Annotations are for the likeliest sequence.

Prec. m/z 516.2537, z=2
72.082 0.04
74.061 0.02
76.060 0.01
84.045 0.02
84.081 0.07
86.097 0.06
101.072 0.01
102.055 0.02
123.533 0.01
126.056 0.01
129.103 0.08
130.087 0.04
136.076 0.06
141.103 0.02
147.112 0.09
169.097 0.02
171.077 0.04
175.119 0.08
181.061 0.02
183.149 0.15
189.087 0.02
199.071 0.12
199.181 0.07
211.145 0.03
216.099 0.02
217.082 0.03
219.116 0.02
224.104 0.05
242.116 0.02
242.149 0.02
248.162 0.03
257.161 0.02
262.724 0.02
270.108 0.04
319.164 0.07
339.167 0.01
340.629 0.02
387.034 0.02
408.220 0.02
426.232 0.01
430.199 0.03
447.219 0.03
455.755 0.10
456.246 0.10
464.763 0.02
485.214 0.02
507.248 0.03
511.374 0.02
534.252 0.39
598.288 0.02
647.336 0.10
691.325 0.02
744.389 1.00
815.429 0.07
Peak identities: [(147.112, "y1"), (319.164, "y3"), (447.219, "y4"), (534.252, "y5"), (647.336, "y6"), (744.389, "y7"), (815.429, "y8"), (408.220, "y8^2"), (217.082, "b2"), (129.103, "y1-H2O"), (130.087, "y1-NH3"), (430.199, "y4-NH3"), (199.071, "b2-H2O"), (270.108, "b3-H2O"), (102.055, "a1"), (189.087, "a2"), (507.248, "parent-H2O^2"), (141.103, "int. AP-CO"), (169.097, "int. AP"), (183.149, "int. PI-CO"), (211.145, "int. PI"), (216.099, "int. SQ"), (426.232, "int. PISQ"), (84.045, "imm(E-H2O)"), (84.081, "imm(K-NH3)"), (86.097, "imm(L/I)"), (101.072, "imm(Q)")]
Peptide call: ESAPISQGDK (confidence 99%)
Modified residues: none
Formula: C42H70N12O18
Explained intensity: 74%
Source protein: tRNA uridine 5-carboxymethylaminomethyl modification enzyme MnmG (mnmG, A5FL86)
Protein positions: 497-506
Protein's organism: Flavobacterium johnsoniae
Order not fixed by the main ion series: E1-S2, G8-D9

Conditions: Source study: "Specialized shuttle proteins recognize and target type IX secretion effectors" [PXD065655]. Sample origin: Flavobacterium johnsoniae. Experimental condition: strain: CJ1827 (streptomycin-resistant derivative of ATCC 17061); material: cell lysate; medium: Casitone Yeast Extract (CYE); extract: anti-GFP co-immunoprecipitation after DSSO cross-linking. The proteins were cleaved with trypsin. Tandem mass spectra were obtained on Q Exactive Plus. Note that fragments of known charge are reported as if singly charged.